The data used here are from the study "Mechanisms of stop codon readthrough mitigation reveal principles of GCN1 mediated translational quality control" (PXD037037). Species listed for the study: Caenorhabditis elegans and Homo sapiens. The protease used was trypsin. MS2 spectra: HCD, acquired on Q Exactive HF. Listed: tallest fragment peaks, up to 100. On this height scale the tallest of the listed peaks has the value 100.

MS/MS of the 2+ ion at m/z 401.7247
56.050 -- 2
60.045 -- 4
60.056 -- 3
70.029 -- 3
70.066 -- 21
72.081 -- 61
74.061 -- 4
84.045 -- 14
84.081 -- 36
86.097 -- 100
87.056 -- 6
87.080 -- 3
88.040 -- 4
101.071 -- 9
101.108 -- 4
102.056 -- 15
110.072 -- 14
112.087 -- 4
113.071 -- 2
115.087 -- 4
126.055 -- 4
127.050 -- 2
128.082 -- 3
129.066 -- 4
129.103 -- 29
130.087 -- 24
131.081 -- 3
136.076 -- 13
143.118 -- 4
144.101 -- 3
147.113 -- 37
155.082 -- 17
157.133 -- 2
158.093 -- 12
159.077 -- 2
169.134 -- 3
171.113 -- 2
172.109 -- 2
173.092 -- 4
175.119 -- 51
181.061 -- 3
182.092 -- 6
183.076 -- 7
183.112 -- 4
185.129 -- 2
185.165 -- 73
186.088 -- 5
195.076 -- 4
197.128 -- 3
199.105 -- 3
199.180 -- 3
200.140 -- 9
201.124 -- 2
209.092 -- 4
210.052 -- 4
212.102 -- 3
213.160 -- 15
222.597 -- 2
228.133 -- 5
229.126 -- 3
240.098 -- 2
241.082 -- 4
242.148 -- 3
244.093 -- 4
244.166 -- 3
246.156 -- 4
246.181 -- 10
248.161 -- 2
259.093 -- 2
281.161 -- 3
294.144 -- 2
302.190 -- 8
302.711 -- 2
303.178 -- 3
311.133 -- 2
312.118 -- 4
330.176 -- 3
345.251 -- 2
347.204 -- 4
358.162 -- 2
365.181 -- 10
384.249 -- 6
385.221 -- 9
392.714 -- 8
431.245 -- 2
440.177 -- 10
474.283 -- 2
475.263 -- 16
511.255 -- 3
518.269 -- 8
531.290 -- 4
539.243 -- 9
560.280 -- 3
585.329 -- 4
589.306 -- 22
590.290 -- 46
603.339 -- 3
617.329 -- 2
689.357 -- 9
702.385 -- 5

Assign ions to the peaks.
  175.119 y1
  246.156 y2
  347.204 y3
  475.263 y4
  590.290 y5
  689.357 y6
  213.160 b2
  158.093 y1-NH3
  330.176 y3-NH3
  185.165 a2
  155.082 internal TA-H2O
  173.092 internal TA
  244.093 internal DQ
  72.081 imm V
  74.061 imm T
  84.045 imm Q-NH3
  86.097 imm L/I
  88.040 imm D
  101.071 imm Q
  112.087 imm R-NH3

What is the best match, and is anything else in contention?
LVDQTAR (confidence 0.99)

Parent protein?
U1 small nuclear ribonucleoprotein C (snrp-3, P90815, Caenorhabditis elegans), residues 49 to 55.

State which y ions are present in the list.
y1, y2, y3, y4, y5 and y6.

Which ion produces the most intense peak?
The identity of the m/z 86.097 peak is imm L/I: the immonium ion of leucine or isoleucine.